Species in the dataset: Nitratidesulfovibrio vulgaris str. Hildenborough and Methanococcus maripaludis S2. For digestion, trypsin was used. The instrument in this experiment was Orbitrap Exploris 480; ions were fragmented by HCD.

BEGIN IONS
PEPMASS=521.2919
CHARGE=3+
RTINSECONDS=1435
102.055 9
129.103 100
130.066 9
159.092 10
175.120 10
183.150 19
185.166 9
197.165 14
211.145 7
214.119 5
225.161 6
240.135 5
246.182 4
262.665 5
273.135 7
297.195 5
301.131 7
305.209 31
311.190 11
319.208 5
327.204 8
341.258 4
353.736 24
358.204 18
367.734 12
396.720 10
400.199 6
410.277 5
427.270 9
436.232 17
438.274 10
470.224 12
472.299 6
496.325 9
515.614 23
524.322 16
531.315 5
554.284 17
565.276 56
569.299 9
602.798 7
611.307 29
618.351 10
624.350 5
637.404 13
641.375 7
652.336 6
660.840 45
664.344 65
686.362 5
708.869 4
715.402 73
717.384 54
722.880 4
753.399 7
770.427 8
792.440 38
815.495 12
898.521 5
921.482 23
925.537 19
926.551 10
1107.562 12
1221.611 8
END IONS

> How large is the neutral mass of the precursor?
1560.854 Da, found by subtracting 1.00728 from the m/z and multiplying the difference by 3.

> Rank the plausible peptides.
KLVNWEKVENFR - confident

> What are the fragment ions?
  664.344 y5
  565.276 y4
  717.384 y11++
  660.840 y10++
  792.440 y6
  611.307 y9++
  921.482 y7
  515.614 p-NH3+++
  436.232 y3
  554.284 y8++
  1107.562 y8
  159.092 imm W
  396.720 y6++
  438.274 b4-NH3
  175.120 y1
  102.055 imm E
  327.204 internal-LVN
  1221.611 y9
  770.427 b6
  753.399 b6-NH3
  301.131 internal-NW
  602.798 y9-NH3++
  273.135 internal-NW-CO
  641.375 b5
  225.161 b2-NH3
  400.199 internal-VNW
  624.350 b5-NH3
  214.119 internal-VN
  898.521 b7
  341.258 b3
  708.869 y11-NH3++
Likely interfering peptide: IGKQPIPIPSGVEVK, charge 3, m/z 521.32; its peaks: y2 246.182, b4 427.270, b5 524.322, y5 531.315, y6 618.351, b6 637.404, y7 715.402, y9 925.537